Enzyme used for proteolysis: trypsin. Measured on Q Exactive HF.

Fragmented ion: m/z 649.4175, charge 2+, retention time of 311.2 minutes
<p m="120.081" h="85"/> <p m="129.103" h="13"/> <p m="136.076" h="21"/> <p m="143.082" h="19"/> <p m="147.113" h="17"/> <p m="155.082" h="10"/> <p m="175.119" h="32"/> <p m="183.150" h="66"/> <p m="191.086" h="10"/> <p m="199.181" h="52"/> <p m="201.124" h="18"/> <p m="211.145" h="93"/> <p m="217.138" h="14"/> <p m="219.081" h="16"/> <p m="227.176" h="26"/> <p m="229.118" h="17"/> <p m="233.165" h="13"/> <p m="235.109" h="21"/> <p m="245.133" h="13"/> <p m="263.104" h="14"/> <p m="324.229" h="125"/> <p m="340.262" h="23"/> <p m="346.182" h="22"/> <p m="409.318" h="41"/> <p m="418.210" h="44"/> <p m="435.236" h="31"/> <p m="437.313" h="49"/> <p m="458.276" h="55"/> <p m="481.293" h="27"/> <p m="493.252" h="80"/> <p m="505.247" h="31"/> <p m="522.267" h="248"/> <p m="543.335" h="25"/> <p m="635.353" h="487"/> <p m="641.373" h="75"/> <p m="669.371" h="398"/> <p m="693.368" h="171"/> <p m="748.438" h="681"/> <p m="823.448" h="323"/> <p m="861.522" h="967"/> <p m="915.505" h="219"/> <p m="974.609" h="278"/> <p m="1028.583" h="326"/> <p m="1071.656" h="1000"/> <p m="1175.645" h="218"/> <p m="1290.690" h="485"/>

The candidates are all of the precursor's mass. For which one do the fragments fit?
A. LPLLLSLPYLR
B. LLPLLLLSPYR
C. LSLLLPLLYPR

B, which is LLPLLLLSPYR.

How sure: confident, 99%
Peaks accounted for:
* 175.119 = y1 +R
* 435.236 = y3 +PY
* 522.267 = y4 +S
* 635.353 = y5 +L
* 748.438 = y6 +L
* 861.522 = y7 +L
* 974.609 = y8 +L
* 1071.656 = y9 +P
* 227.176 = b2 +LL
* 324.229 = b3 +P
* 437.313 = b4 +L
* 418.210 = y3-NH3
* 505.247 = y4-NH3
* 199.181 = a2
* 409.318 = a4
* 183.150 = int(LP-CO)
* 201.124 = int(LS)
* 211.145 = int(LP)
* 340.262 = int(LLL)
* 136.076 = Imm-Y